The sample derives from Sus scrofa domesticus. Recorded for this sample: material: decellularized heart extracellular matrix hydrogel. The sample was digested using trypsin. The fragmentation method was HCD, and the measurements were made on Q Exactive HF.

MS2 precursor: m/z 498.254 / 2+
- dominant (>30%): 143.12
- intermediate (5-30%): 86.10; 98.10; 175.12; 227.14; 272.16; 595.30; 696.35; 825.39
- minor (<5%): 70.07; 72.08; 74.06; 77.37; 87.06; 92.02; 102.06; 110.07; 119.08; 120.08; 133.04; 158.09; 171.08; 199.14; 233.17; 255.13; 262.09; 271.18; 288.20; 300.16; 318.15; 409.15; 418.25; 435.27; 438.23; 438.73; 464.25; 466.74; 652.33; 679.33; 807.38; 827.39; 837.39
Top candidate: [+57.0215]-LETC[+57.0215]FLR (prob. 90%)
Modifications: carbamidomethylation on the N-terminus and carbamidomethylation on C4 | Chemical formula: C43H70N12O13S | Bonds covered: 6 of 6 | Order not fixed by the main ion series: none
Fragment ions:
175.12: y1
288.20: y2
435.27: y3
595.30: y4
696.35: y5
825.39: y6
300.16: b2
158.09: y1-NH3
271.18: y2-NH3
418.25: y3-NH3
679.33: y5-NH3
807.38: y6-H2O
143.12: a1
272.16: a2
262.09: TC[+57.0215] internal
409.15: TC[+57.0215]F internal
74.06: imm T
86.10: imm L/I
102.06: imm E
120.08: imm F
133.04: imm C(cam)